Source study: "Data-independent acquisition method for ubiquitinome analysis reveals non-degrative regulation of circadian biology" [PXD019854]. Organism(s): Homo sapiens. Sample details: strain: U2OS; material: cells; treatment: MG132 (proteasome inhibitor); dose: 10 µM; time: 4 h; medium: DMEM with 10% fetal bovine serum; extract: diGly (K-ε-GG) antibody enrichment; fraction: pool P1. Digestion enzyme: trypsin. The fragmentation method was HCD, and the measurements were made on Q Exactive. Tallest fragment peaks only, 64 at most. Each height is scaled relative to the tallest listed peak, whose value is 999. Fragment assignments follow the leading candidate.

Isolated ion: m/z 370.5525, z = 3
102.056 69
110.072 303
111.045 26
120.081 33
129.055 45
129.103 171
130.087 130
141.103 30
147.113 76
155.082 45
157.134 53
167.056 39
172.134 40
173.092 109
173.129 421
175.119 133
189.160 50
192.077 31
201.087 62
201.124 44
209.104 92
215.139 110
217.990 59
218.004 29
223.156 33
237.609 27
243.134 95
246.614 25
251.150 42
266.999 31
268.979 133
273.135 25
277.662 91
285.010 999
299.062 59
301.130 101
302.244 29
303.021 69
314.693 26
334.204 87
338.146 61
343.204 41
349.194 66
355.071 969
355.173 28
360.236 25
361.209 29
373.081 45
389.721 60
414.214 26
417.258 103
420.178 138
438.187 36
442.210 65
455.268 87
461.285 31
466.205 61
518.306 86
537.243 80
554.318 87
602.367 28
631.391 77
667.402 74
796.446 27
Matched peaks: y1 175.119; y2 417.258; y3 554.318; y3++ 277.662; y4 667.402; y4++ 334.204; y5 796.446; y6++ 455.268; b2 201.124; y5-H2O++ 389.721; a2 173.129; imm. E 102.056; imm. H 110.072
Rank 1: SLLELHK(gg)R
Estimated confidence: 0.99
Other candidates: none
Chemical formula: C48H84N16O14
Precursor error: +0.3 ppm
Intensity explained: 25%
Backbone bonds with an ion: 6 of 7
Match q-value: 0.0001
Protein: Serine/threonine-protein kinase PLK1 (PLK1, P53350)
Protein positions: 137-144
Observed mass: 1108.636 Da
Order not shown by the fragments: S1-L2